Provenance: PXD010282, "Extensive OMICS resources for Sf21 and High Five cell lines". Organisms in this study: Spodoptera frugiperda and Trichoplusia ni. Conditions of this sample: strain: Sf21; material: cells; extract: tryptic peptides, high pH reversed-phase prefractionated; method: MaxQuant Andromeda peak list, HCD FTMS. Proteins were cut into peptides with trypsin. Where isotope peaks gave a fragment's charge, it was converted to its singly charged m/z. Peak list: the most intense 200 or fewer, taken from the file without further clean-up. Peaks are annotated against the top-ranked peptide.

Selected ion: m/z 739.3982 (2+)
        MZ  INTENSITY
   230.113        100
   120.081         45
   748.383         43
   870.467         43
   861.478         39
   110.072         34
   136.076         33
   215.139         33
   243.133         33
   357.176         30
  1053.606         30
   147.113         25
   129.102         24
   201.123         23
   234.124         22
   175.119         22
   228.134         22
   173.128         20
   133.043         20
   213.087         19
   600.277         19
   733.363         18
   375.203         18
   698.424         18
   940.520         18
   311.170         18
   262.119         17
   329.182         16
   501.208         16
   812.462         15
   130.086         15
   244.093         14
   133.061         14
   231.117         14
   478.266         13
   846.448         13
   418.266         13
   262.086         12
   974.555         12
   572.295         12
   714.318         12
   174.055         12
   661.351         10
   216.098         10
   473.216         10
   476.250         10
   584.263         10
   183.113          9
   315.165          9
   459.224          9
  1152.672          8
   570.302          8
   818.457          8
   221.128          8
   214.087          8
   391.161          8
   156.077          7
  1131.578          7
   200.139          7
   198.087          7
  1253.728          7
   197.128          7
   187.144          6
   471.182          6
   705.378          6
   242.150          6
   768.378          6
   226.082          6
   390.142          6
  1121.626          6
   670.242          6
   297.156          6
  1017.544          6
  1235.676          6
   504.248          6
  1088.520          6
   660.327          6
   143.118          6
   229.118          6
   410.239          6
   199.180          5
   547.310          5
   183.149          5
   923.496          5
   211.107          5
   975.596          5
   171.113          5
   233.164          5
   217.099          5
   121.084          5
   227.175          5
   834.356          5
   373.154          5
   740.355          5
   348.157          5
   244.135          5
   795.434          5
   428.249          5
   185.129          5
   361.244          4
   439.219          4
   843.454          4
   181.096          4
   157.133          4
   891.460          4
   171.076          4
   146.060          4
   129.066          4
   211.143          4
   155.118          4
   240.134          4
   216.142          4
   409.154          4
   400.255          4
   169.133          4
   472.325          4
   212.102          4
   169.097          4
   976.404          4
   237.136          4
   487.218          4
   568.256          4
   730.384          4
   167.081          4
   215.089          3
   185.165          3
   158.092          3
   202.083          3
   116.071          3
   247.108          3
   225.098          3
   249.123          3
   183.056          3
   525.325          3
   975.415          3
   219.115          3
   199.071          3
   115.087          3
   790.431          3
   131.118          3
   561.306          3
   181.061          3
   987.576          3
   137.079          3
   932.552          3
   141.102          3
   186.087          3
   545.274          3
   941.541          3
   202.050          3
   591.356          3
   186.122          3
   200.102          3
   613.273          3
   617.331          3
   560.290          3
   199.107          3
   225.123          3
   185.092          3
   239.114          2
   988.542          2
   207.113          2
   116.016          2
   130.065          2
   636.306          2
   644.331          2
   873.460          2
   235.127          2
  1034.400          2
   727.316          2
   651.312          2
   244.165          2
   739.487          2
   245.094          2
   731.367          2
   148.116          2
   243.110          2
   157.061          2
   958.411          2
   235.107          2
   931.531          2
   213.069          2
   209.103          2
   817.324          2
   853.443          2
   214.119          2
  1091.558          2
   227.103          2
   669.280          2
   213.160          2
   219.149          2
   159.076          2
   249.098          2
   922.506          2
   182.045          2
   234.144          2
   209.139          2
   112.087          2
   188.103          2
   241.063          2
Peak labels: 147.113 is y1+ +K, 361.244 is y3+ +TI, 418.266 is y4+ +G, 547.310 is y5+ +E, 661.351 is y6+ +N, 748.383 is y7+ +S, 861.478 is y8+ +I, 974.555 is y9+ +L, 1121.626 is y10+ +F, 561.306 is y10++, 1235.676 is y11+ +N, 243.133 is b2+ +LE, 357.176 is b3+ +N, 504.248 is b4+ +F, 617.331 is b5+ +L, 129.102 is y1-H2O+, 130.086 is y1-NH3+, 400.255 is y4-H2O+, 644.331 is y6-NH3+, 731.367 is y7-NH3+, 843.454 is y8-H2O+, 225.123 is b2-H2O+, 487.218 is b4-NH3+, 215.139 is a2+, 329.182 is a3+, 476.250 is a4+, 730.384 is precursor-H2O++, 297.156 is int(ISN-H2O), 315.165 is int(ISN), 373.154 is int(ENF-H2O), 375.203 is int(NFL), 391.161 is int(ENF), 428.249 is int(LISN), 120.081 is immonium F, 121.084 is immonium F iso1, 148.116 is y1+ iso1, 216.142 is a2+ iso1, 244.135 is b2+ iso1
Candidate: LENFLISNEGTIK
Estimated confidence: secure
Lower-ranked matches: none found
Modified residues: none | Molecular formula: C66H108N16O22 | Monoisotopic mass: 1476.7824 Da | Precursor error: -0.4 ppm | Intensity explained: 29% | Backbone bonds with an ion: 10 of 12 | Neutral mass: 1476.782 Da